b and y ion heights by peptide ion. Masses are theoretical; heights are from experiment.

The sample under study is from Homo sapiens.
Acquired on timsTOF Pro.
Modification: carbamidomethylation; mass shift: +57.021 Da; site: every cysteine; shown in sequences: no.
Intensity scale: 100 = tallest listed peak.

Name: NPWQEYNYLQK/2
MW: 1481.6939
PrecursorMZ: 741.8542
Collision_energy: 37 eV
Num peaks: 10
275.171 96 y2+
398.182 75 b3+
526.241 62 b4+
551.319 100 y4+
655.283 82 b5+
665.362 59 y5+
818.347 43 b6+
828.425 70 y6+
957.468 39 y7+
1085.526 44 y8+

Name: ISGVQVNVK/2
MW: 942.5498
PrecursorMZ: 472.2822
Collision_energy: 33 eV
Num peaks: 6
246.181 52 y2+
360.224 49 y3+
485.272 80 b5+
584.340 63 b6+
698.383 100 b7+
797.452 44 b8+

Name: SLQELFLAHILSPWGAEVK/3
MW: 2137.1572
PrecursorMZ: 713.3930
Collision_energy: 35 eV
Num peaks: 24
329.182 30 b3+
345.184 100 y6++
393.711 74 y7++
446.261 33 y4+
458.225 31 b4+
503.282 34 y5+
520.282 62 b9++
550.311 40 y10++
571.309 39 b5+
618.840 13 y11++
654.359 48 y12++
689.362 27 y6+
710.901 51 y13++
718.377 49 b6+
784.435 56 y14++
786.414 84 y7+
840.977 43 y15++
873.446 27 y8+
905.499 90 y16++
969.528 52 y17++
986.531 68 y9+
1099.615 32 y10+
1152.641 37 b10+
1307.711 26 y12+

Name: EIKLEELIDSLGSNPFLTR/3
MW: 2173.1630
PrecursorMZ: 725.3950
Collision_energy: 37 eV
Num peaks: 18
276.167 60 y2+
317.190 98 y5++
371.229 85 b3+
536.319 53 y4+
613.356 87 b5+
633.372 100 y5+
742.398 55 b6+
747.415 7 y6+
834.447 69 y7+
855.482 83 b7+
891.468 51 y8+
893.467 99 b16++
968.566 44 b8+
1004.552 35 y9+
1091.584 61 y10+
1170.625 8 b10+
1206.611 62 y11+
1319.695 53 y12+

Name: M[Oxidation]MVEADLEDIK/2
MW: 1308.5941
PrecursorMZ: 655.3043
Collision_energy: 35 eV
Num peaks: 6
375.224 60 y3+
504.266 100 y4+
617.350 56 y5+
693.258 27 b6+
932.457 37 y8+
1031.526 23 y9+

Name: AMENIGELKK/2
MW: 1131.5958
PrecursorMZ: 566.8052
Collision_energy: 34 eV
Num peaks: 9
275.208 99 y2+
332.127 70 b3+
388.292 58 y3+
446.170 52 b4+
574.356 51 y5+
687.440 33 y6+
801.483 51 y7+
930.525 100 y8+
1061.566 50 y9+

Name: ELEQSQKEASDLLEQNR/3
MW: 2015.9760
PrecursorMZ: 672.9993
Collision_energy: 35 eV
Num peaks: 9
500.235 86 b4+
546.263 100 y4+
587.267 25 b5+
659.347 60 y5+
772.431 43 y6+
887.932 93 y15++
974.490 34 y8+
1045.527 62 y9+
1174.570 57 y10+

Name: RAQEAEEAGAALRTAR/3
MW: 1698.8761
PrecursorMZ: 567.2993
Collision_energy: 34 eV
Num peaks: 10
408.246 76 y8++
508.286 100 y10++
556.284 29 b5+
608.326 79 y12++
685.326 39 b6+
727.871 45 b14++
736.876 52 y14++
763.390 65 b15++
772.395 59 y15++
885.406 35 b8+

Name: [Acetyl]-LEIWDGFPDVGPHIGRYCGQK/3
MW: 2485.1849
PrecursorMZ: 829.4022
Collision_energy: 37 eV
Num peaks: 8
406.198 78 y6++
655.287 55 y5+
743.865 84 y13++
903.425 59 b7+
916.460 81 b16++
981.493 7 y8+
1000.477 100 b8+
1106.518 50 b19++

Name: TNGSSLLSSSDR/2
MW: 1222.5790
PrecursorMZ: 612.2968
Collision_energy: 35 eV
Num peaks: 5
464.210 100 y4+
664.326 73 y6+
777.410 84 y7+
864.442 78 y8+
1049.475 92 b11+

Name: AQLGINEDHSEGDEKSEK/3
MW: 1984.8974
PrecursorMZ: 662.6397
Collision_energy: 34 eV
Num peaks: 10
370.208 88 b4+
491.282 90 y4+
504.728 93 y9++
573.257 36 y10++
620.325 58 y5+
752.313 100 y13++
837.366 70 y15++
893.908 88 y16++
1008.448 58 y9+
1145.507 42 y10+

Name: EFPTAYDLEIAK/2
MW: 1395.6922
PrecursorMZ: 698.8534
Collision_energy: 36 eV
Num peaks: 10
331.234 36 y3+
460.277 48 y4+
546.256 43 b5+
573.361 41 y5+
688.388 49 y6+
709.319 35 b6+
851.451 100 y7+
922.488 37 y8+
1023.536 34 y9+
1120.589 33 y10+

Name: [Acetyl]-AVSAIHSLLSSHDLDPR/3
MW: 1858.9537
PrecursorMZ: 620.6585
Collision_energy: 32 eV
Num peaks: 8
213.123 73 b2+
300.155 65 b3+
371.193 44 b4+
484.277 25 b5+
688.849 100 y12++
745.392 44 y13++
780.910 71 y14++
839.401 58 y7+

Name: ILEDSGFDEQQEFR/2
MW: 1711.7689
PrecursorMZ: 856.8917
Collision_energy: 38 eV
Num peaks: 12
227.175 47 b2+
558.277 69 b5+
579.289 73 y4+
615.298 86 b6+
707.347 56 y5+
762.367 59 b7+
836.390 58 y6+
951.417 75 y7+
1098.485 55 y8+
1242.539 100 y10+
1357.566 21 y11+
1486.608 51 y12+